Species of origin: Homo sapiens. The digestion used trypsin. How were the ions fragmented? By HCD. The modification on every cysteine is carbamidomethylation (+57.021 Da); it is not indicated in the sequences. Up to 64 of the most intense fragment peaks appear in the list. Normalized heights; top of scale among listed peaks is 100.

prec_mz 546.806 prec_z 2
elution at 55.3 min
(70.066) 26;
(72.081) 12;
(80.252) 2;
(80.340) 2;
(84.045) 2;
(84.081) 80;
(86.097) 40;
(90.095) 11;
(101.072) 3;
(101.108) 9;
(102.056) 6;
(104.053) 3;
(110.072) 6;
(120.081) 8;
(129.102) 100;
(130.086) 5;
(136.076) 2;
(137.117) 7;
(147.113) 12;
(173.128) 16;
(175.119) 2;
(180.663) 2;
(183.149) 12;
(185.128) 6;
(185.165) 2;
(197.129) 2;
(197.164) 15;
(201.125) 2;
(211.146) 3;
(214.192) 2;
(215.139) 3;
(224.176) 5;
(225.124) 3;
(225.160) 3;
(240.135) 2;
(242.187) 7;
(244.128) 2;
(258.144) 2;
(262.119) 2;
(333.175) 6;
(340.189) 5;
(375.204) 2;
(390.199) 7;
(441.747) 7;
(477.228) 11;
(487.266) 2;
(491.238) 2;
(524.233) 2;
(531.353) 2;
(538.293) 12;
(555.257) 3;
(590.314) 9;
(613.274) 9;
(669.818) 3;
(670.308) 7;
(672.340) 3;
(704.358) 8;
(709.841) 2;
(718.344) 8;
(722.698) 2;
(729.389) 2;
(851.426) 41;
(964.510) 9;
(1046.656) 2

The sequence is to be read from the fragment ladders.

From precursor m/z 546.806 and charge 2+, the neutral mass comes to 1091.597 Da.

y series from the C-terminal end, starting value H2O + H+ (19.018):
y1 147.113: +128.095 = K
y 333.175: +186.062 = a gap (could be W, or A + D, or E + G, in either order)
y 390.199: +57.024 = G
y 477.228: +87.029 = S
y 590.314: +113.086 = L/I
y 704.358: +114.044 = N
y 851.426: +147.068 = F
y 964.510: +113.084 = L/I
The last y ion falls 128.09 short of MH+, which corresponds to K

That gives KLFNLSG[186.062]K; these steps do not settle the rest. Mass does not tell L from I, so L stands for either.

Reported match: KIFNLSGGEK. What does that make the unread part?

186.062: GE, 186.064 by calculation
Peptide mass: 1091.598 Da (calculated).

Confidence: 99%
Peaks accounted for:
- y1, 147.113
- y3, 333.175
- y4, 390.199
- y5, 477.228
- y6, 590.314
- y7, 704.358
- y8, 851.426
- y9, 964.510
- b2, 242.187
- y1-H2O, 129.102
- y1-NH3, 130.086
- y2-H2O, 258.144
- b2-H2O, 224.176
- b2-NH3, 225.160
- a1, 101.108
- a2, 214.192
- p-NH3(2+), 538.293
- IFN internal, 375.204
- Imm-E-H2O, 84.045
- Imm-K-NH3, 84.081
- Imm-L/I, 86.097
- Imm-E, 102.056
- Imm-F, 120.081